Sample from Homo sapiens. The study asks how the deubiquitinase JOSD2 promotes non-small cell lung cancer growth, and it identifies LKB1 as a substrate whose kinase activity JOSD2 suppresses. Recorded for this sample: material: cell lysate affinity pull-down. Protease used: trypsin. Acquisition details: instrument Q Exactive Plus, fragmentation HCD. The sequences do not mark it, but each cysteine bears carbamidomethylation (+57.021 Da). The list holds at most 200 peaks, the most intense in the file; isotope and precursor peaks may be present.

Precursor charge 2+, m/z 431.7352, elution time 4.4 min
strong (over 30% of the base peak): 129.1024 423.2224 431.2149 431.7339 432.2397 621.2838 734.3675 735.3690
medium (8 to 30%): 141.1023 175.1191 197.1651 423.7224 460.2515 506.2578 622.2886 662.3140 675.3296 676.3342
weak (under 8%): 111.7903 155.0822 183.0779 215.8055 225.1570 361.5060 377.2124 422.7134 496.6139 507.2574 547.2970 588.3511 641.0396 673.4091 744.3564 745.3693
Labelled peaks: y1+ +R = 175.1191 | y3+ +TT = 377.2124 | y4+ +E = 506.2578 | y5+ +D = 621.2838 | y6+ +L = 734.3675 | b2-NH3+ = 225.1570 | precursor-NH3++ = 423.2224 | precursor++ = 431.7339 | precursor-NH3++ 13C = 423.7224 | precursor++ 13C = 432.2397 | y4+ 13C = 507.2574 | y5+ 13C = 622.2886 | y6+ 13C = 735.3690
Best match: KLDETTR
Estimated confidence: very strong, 99%
Chemical formula: C35H63N11O14; Monoisotopic mass: 861.4556 Da; Explained intensity: 67%; Source protein: Bromodomain-containing protein 7 (BRD7, Q9NPI1); Species: Homo sapiens; Precursor neutral mass: 861.456 Da; Residues whose order the peaks leave open: none